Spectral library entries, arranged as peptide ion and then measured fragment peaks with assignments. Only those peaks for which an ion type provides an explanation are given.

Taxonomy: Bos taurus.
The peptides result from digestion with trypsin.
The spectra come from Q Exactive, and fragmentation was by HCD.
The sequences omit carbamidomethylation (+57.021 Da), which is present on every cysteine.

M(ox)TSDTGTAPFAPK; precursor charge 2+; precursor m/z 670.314
<pre>
[147.113, 432] "y1"
[185.091, 182] "b2-CH4SO"
[221.095, 328] "a2"
[226.154, 212] "y2-H2O"
[231.078, 123] "b2-H2O"
[244.166, 999] "y2"
[249.091, 699] "b2"
[315.202, 177] "y3"
[316.163, 140] "internal APF"
[387.148, 124] "b4-CH4SO"
[433.138, 126] "b4-H2O"
[451.145, 115] "b4"
[559.325, 682] "y5"
[630.352, 251] "y6"
[661.319, 303] "parent-H2O^2+"
[731.405, 140] "y7"
[788.433, 490] "y8"
[889.477, 546] "y9"
[1004.517, 419] "y10"
[1073.523, 138] "y11-H2O"
[1091.534, 719] "y11"
[1192.582, 118] "y12"
</pre>
Conf.: 0.99

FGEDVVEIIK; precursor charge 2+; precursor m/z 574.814
<pre>
[147.113, 405] "y1"
[177.102, 999] "a2"
[205.097, 959] "b2"
[260.197, 141] "y2"
[373.279, 152] "y3"
[601.390, 320] "y5"
[700.470, 133] "y6"
[815.483, 320] "y7"
[944.539, 387] "y8"
[1001.557, 417] "y9"
</pre>
Conf.: 0.99